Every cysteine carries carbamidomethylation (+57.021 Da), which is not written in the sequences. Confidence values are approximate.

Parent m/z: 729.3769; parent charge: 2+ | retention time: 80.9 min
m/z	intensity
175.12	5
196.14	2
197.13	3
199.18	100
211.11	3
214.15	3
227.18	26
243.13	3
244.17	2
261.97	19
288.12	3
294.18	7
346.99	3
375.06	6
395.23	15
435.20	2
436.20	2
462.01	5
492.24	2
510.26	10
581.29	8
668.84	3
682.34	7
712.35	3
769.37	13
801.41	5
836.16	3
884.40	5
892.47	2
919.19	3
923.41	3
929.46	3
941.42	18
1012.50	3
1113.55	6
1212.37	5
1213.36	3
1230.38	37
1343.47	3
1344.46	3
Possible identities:
- KWNHLDFVWGR | tentative
Measured neutral mass: 1456.739 Da
Identified fragments:
175.12	y1
892.47	y7
1012.50	y8-NH3

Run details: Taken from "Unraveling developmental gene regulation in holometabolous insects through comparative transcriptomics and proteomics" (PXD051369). The specimen is from Bombyx mori. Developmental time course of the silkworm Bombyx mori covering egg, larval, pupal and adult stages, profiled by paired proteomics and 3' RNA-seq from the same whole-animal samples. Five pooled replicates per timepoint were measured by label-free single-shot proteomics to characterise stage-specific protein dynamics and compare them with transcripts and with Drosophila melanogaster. Experimental condition: material: whole animal; time: egg, freshly laid (white); stage: egg. Protease: trypsin. The measurements used Orbitrap Exploris 480 as the mass spectrometer and HCD for fragmentation.